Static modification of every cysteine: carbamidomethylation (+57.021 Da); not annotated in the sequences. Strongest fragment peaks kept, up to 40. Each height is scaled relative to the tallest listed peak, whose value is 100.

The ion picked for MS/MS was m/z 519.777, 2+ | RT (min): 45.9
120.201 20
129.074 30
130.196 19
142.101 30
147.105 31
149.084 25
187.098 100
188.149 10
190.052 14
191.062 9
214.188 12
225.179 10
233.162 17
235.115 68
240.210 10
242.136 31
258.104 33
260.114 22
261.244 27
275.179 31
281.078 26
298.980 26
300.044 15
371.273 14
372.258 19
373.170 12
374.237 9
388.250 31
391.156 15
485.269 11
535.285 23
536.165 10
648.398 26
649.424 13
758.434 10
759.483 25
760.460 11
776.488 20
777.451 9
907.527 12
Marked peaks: y2 275.179, b3 391.156, y6 776.488, y7 907.527
Ranking:
* MMQLFLQK (confidence 95%)
Theoretical neutral mass: 1037.5402 Da | Backbone bonds with an ion: 4 of 7 | Measured neutral mass: 1037.539 Da | Order taken from the database: L4-L6, Q7-K8

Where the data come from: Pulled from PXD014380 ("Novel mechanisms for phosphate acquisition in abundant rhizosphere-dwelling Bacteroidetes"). Sample: Flavobacterium sp. 316. Sample conditions: strain: DSM2064 (UW101); treatment: phosphate deplete; dose: 50 µM KH2PO4; medium: Minimal A medium with glucose. Digestion protease: trypsin. Instrument of acquisition: Orbitrap Fusion ETD.